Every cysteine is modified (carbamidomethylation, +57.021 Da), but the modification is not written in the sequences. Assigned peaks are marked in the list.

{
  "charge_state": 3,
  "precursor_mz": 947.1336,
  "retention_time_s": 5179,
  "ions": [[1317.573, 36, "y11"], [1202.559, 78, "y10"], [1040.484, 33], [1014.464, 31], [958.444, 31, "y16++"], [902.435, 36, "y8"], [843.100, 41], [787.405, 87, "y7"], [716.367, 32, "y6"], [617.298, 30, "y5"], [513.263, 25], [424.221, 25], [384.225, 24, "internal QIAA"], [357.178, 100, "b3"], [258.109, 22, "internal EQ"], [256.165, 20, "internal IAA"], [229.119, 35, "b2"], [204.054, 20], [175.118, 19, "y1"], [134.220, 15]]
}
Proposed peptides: {"VEQIAAIAQELNELDYHDAVNVNDR": "90%"}
PTMs: none; Chemical formula: C121H191N35O44; Theoretical neutral mass: 2838.3784 Da; Precursor mass error: +0.2 ppm; Matched intensity: 74%; Protein match: Alpha-actinin-2 (Actn2, Q9JI91); Residues: 458-482; Precursor neutral mass: 2838.379 Da; Order not fixed by the main ion series: V1-E2, I4-Q9, E10-L14, Y16-H17, N21-D24

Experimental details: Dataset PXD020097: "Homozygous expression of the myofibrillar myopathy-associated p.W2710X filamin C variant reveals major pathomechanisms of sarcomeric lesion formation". This sample is of Mus musculus origin. Recorded for this sample: material: soleus muscle fiber sarcoplasm, laser-microdissected; extract: tryptic digest. Proteins were subjected to digestion with trypsin. Measurements were performed with Q Exactive as the instrument.